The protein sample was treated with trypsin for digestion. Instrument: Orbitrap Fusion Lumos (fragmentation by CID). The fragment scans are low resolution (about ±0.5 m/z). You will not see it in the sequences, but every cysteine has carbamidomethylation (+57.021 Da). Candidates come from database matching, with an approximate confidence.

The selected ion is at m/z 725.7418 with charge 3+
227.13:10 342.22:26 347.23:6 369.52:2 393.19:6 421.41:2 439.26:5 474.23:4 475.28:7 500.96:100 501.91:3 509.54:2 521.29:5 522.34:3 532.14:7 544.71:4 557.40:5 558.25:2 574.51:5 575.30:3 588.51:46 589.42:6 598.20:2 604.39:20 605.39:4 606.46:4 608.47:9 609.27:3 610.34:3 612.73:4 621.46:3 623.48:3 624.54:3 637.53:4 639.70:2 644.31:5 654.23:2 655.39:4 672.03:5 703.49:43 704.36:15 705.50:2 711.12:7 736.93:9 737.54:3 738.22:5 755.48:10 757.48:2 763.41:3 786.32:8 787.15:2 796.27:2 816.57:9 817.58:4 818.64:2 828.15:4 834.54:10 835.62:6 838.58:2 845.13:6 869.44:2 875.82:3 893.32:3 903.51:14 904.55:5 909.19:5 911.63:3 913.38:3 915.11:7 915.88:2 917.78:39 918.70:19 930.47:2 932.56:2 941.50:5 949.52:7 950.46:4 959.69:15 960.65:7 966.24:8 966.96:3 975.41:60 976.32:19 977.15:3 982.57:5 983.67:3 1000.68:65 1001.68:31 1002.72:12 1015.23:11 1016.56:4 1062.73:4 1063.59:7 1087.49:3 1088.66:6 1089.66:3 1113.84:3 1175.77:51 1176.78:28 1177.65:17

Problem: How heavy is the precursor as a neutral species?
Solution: 2174.204 Da, i.e. (m/z − 1.00728) × 3.

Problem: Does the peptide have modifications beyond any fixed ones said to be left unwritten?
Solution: No, none to report.

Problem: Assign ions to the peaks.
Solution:
mz,ion
347.23,y3
475.28,y4
604.39,y5
703.49,y6
816.57,y7
903.51,y8
1000.68,y9
500.96,y9²⁺
557.40,y10²⁺
917.78,y16²⁺
975.41,y17²⁺
227.13,b2
342.22,b3
439.26,b4
1175.77,b10
588.51,b10²⁺
736.93,b13²⁺
915.11,b16²⁺
1015.23,b18²⁺
786.32,b14²⁺ or b7
605.39,y5 isotope
704.36,y6 isotope
817.58,y7 isotope
904.55,y8 isotope
1001.68,y9 isotope
1176.78,b10 isotope

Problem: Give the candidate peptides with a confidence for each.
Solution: LLDPPLHEFLPSLVEQSLK
Match confidence: 99%
Alternatives: none